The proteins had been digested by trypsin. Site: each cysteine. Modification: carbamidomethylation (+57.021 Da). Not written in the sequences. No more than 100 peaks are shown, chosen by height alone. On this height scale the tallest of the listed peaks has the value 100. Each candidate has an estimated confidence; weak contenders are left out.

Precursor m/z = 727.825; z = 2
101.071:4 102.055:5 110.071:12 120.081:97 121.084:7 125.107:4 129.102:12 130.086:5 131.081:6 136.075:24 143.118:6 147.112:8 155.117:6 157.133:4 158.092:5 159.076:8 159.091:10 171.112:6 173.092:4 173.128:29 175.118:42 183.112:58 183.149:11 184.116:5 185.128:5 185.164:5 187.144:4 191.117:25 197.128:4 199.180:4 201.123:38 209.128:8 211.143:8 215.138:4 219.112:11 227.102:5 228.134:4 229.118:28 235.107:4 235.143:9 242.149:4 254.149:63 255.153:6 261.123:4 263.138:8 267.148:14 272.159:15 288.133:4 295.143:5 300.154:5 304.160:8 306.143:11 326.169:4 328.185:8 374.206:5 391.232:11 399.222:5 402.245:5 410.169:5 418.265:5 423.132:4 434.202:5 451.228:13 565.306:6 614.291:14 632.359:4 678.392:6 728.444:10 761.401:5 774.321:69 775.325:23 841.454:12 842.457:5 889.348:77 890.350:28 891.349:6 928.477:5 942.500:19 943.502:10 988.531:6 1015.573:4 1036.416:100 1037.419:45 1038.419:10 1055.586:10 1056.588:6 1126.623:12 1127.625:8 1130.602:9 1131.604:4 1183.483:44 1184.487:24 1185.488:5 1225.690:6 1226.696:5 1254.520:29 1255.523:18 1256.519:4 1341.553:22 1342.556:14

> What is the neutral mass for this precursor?
Result 1453.635 Da; calc: (m/z − 1.00728) × 2.

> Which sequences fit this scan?
LSAFFDCYFER (0.99)

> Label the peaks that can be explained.
Imm-E	102.06
Imm-F	120.08
Imm-F iso1	121.08
SA-CO internal	131.08
Imm-Y	136.08
y1-NH3	158.09
SA internal	159.08
a2	173.13
y1	175.12
b2-H2O	183.11
b2-H2O iso1	184.12
AF-CO internal	191.12
b2	201.12
AF internal	219.11
b3-H2O	254.15
b3-H2O iso1	255.15
FF-CO internal	267.15
b3	272.16
SAF-H2O internal	288.13
FF internal	295.14
y2	304.16
SAF internal	306.14
FFD internal	410.17
FDC internal	423.13
y3-NH3	434.20
y3	451.23
y4	614.29
y5	774.32
y5 iso1	775.33
y6	889.35
y6 iso1	890.35
y6 iso2	891.35
y7	1036.42
y7 iso1	1037.42
y7 iso2	1038.42
y8	1183.48
y8 iso1	1184.49
y8 iso2	1185.49
y9	1254.52
y9 iso1	1255.52
y9 iso2	1256.52
y10	1341.55
y10 iso1	1342.56

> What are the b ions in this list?
b2 and b3.

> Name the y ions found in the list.
y1, y2, y3, y4, y5, y6, y7, y8, y9 and y10.

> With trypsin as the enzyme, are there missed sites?
No.